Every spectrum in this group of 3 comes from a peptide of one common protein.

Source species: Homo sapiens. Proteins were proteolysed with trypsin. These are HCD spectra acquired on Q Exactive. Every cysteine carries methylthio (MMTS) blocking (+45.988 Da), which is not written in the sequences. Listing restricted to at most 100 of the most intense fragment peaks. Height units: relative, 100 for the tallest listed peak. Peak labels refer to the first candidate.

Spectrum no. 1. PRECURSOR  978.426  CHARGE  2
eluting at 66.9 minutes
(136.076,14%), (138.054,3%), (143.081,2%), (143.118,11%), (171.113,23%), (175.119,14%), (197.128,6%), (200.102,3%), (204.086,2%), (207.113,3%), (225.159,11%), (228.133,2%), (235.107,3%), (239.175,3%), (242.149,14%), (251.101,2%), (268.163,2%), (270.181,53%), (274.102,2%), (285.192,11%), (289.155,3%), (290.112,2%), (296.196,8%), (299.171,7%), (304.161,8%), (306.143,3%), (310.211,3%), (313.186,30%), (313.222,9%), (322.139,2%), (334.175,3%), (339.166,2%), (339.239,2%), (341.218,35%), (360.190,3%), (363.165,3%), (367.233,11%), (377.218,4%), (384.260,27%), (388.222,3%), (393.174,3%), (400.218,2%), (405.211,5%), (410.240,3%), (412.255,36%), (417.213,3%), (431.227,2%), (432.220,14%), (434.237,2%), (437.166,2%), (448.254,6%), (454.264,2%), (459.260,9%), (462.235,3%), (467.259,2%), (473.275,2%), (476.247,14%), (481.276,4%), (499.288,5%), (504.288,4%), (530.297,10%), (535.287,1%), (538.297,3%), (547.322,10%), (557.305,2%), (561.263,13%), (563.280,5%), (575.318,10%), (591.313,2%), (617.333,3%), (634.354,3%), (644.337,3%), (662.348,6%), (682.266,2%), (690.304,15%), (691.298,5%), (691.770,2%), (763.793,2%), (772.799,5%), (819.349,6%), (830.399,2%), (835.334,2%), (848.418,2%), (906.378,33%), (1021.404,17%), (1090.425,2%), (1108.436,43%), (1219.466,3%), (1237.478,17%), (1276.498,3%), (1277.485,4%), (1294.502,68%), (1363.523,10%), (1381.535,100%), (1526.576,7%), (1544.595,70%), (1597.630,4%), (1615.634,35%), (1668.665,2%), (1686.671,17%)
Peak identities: 175.119 -> y1 +R; 304.161 -> y2 +E; 432.220 -> y3 +Q; 561.263 -> y4 +E; 690.304 -> y5 +E; 819.349 -> y6 +E; 906.378 -> y7 +S; 1021.404 -> y8 +D; 1108.436 -> y9 +S; 1237.478 -> y10 +E; 1294.502 -> y11 +G; 1381.535 -> y12 +S; 1544.595 -> y13 +Y; 772.799 -> y13++; 1615.634 -> y14 +A; 1686.671 -> y15 +A; 171.113 -> b2 +GL; 270.181 -> b3 +V; 341.218 -> b4 +A; 412.255 -> b5 +A; 575.318 -> b6 +Y; 662.348 -> b7 +S; 848.418 -> b9 +GE; 1090.425 -> y9-H2O; 1219.466 -> y10-H2O; 1276.498 -> y11-H2O; 1277.485 -> y11-NH3; 1363.523 -> y12-H2O; 682.266 -> y12-H2O++; 1526.576 -> y13-H2O; 763.793 -> y13-H2O++; 1597.630 -> y14-H2O; 1668.665 -> y15-H2O; 557.305 -> b6-H2O; 644.337 -> b7-H2O; 830.399 -> b9-H2O; 143.118 -> a2; 313.222 -> a4; 384.260 -> a5; 547.322 -> a6; 634.354 -> a7; 143.081 -> int(AA); 207.113 -> int(AY-CO); 235.107 -> int(AY); 242.149 -> int(VAA); 251.101 -> int(YS); 274.102 -> int(SGE); 306.143 -> int(AAY); 322.139 -> int(AYS); 393.174 -> int(AAYS); 405.211 -> int(VAAY); 437.166 -> int(YSGE); 136.076 -> imm(Y)
Peptide: GLVAAYSGESDSEEEQER
Reliability: secure
Lower-ranked matches: nothing close

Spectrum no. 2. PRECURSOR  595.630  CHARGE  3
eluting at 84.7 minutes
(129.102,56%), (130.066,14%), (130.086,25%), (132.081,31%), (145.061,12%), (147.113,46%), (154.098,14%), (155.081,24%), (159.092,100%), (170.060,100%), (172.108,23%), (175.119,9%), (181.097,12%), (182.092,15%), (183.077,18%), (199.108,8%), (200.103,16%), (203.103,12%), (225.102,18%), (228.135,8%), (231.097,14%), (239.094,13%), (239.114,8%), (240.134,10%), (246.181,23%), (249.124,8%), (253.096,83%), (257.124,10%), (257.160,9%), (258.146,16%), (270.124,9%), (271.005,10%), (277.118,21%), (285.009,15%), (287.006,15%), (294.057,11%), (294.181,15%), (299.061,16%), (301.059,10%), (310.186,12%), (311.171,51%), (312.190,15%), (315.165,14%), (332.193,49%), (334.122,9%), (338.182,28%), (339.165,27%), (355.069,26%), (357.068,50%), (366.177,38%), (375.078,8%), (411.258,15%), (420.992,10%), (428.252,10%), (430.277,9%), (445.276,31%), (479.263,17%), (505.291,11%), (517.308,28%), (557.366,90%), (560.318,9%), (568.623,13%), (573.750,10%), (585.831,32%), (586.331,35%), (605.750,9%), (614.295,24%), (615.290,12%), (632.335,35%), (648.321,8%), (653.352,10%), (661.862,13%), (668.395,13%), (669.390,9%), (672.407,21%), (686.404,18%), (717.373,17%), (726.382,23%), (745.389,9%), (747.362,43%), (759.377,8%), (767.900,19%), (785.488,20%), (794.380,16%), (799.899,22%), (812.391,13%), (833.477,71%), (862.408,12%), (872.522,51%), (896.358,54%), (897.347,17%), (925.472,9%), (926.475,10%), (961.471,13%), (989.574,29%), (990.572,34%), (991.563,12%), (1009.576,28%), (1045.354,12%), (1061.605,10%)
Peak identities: 147.113 -> y1 +K; 332.193 -> y3 +GQ; 445.276 -> y4 +L; 672.407 -> y6 +NI; 785.488 -> y7 +L; 872.522 -> y8 +S; 1009.576 -> y9 +H; 505.291 -> y9++; 661.862 -> y12++ +ANQ; 726.382 -> y13++ +E; 799.899 -> y14++ +M[Oxidation]; 334.122 -> b2 +WM[Oxidation]; 129.102 -> y1-H2O; 130.086 -> y1-NH3; 257.160 -> y2-H2O; 258.146 -> y2-NH3; 315.165 -> y3-NH3; 428.252 -> y4-NH3; 991.563 -> y9-H2O; 560.318 -> y10-H2O++; 653.352 -> y12-NH3++; 717.373 -> y13-H2O++; 767.900 -> y14-CH4SO++; 270.124 -> b2-CH4SO; 605.750 -> b10-NH3++; 338.182 -> int(HSL); 159.092 -> imm(W)
Peptide: WM[Oxidation]EANQHSLNILGQK
Reliability: secure
Lower-ranked matches: nothing close
Probable second peptide in the scan: QAGVFEPTIVK [z=2] - 200.103 -> b2; 246.181 -> y2; 257.124 -> b3; 557.366 -> y5; 686.404 -> y6; 833.477 -> y7

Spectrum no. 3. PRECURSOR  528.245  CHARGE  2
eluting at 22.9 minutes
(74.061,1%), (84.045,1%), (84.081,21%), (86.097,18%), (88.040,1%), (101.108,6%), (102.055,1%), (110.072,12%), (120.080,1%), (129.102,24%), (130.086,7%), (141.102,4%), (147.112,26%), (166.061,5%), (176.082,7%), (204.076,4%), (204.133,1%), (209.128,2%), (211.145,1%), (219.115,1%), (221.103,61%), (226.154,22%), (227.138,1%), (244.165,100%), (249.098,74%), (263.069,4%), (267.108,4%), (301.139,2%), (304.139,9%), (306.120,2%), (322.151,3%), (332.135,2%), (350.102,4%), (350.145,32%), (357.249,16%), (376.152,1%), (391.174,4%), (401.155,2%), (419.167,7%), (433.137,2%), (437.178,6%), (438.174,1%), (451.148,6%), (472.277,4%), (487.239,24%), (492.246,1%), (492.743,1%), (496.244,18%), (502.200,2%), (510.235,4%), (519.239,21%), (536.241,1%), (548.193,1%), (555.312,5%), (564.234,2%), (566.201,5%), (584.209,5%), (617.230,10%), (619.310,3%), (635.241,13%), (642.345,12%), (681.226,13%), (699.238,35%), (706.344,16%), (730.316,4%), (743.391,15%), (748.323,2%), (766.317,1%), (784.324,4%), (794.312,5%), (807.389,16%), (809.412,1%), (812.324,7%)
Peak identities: 147.112 -> y1 +K; 244.165 -> y2 +P; 357.249 -> y3 +L; 472.277 -> y4 +D; 619.310 -> y5 +M[Oxidation]; 706.344 -> y6 +S; 807.389 -> y7 +T; 249.098 -> b2 +[Gln->pyro-Glu]-QH; 350.145 -> b3 +T; 437.178 -> b4 +S; 584.209 -> b5 +M[Oxidation]; 699.238 -> b6 +D; 812.324 -> b7 +L; 129.102 -> y1-H2O; 130.086 -> y1-NH3; 226.154 -> y2-H2O; 227.138 -> y2-NH3; 555.312 -> y5-CH4SO; 642.345 -> y6-CH4SO; 743.391 -> y7-CH4SO; 332.135 -> b3-H2O; 419.167 -> b4-H2O; 566.201 -> b5-H2O; 635.241 -> b6-CH4SO; 681.226 -> b6-H2O; 748.323 -> b7-CH4SO; 794.312 -> b7-H2O; 84.045 -> a1; 221.103 -> a2; 322.151 -> a3; 784.324 -> a7; 496.244 -> p-CH4SO++; 519.239 -> p-H2O++; 211.145 -> int(LP); 263.069 -> int(M[Oxidation]D); 350.102 -> int(SM[Oxidation]D); 376.152 -> int(M[Oxidation]DL); 451.148 -> int(TSM[Oxidation]D); 74.061 -> imm(T); 84.081 -> imm(K-NH3); 86.097 -> imm(L/I); 88.040 -> imm(D); 101.108 -> imm(K); 110.072 -> imm(H)
Peptide: [Gln->pyro-Glu]-QHTSM[Oxidation]DLPK
Reliability: secure
Lower-ranked matches: nothing close

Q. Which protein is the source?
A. RNA-binding protein 10 (RBM10, P98175).

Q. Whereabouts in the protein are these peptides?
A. WMEANQHSLNILGQK (187-201), QHTSMDLPK (707-715), GLVAAYSGESDSEEEQER (727-744).

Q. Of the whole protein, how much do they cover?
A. 5% of the protein: 42 of 930 residues.